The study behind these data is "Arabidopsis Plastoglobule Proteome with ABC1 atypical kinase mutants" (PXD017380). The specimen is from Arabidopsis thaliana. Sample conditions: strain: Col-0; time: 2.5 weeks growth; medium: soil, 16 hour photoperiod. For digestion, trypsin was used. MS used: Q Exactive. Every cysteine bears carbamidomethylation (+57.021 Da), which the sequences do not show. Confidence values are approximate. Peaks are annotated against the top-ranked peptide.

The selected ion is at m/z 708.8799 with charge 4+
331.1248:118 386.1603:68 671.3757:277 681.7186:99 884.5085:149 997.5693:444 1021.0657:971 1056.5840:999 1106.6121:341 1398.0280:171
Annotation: y_6 at 671.3757, y_9 at 997.5693, y_16^2 at 884.5085, y_19^2 at 1021.0657, y_20^2 at 1056.5840, b_4-18 at 331.1248
Top hit: SSSSSSVVAGTDSIEIKSLPTKPIEGQK
Posterior probability: 0.60
Alternatives: something else - 0.40
Observed mass: 2831.490 Da